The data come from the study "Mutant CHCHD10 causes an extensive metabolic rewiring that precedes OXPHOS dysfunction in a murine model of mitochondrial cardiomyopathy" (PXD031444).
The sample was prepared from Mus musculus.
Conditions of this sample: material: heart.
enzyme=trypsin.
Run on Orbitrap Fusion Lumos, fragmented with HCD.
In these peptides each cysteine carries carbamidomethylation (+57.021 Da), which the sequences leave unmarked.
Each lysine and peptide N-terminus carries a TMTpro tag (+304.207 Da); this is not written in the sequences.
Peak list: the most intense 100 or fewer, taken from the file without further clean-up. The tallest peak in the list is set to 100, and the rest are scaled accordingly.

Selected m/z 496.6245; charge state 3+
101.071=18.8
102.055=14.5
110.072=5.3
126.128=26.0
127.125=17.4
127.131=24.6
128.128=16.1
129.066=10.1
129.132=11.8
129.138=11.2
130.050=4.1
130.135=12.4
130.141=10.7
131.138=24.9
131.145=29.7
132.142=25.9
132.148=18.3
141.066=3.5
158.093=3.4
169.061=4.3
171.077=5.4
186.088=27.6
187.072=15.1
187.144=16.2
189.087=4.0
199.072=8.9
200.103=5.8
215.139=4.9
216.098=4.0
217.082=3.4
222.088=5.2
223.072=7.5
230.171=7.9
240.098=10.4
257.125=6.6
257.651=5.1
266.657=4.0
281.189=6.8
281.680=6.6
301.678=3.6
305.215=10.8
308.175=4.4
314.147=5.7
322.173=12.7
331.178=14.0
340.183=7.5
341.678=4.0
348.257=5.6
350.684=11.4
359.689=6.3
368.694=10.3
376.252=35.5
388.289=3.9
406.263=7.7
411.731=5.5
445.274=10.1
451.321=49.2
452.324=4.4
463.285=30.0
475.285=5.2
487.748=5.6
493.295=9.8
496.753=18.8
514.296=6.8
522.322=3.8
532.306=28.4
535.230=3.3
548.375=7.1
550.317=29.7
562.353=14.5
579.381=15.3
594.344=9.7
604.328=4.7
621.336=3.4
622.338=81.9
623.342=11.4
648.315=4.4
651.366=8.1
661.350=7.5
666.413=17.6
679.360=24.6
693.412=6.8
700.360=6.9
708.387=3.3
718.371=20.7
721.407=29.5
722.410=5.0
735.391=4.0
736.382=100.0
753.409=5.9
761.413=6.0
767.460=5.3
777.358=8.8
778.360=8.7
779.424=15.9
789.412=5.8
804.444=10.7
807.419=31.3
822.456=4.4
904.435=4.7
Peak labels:
451.321	y1 +K
579.381	y2 +Q
666.413	y3 +S
767.460	y4 +T
406.263	b1 +T
493.295	b2 +S
622.338	b3 +E
721.407	b4 +V
822.456	b5 +T
562.353	y2-NH3
281.680	y2-NH3++
475.285	b2-H2O
604.328	b3-H2O
804.444	b5-H2O
594.344	a3
693.412	a4
101.071	Q immonium
102.055	E immonium
305.215	intact tag
126.128	reporter ion
127.125	reporter ion
127.131	reporter ion
128.128	reporter ion
129.132	reporter ion
129.138	reporter ion
130.135	reporter ion
130.141	reporter ion
131.138	reporter ion
131.145	reporter ion
132.142	reporter ion
132.148	reporter ion
452.324	y1 13C
623.342	b3 13C
722.410	b4 13C
Candidates, best first: {"TSEVTSQK": "99%"}
Mods: only the fixed ones
Calculated monoisotopic mass: 1486.8488 Da
Error: +1.9 ppm
Share of listed intensity explained: 44%
Cleavages seen: 7 of 7
Residues whose order the peaks leave open: none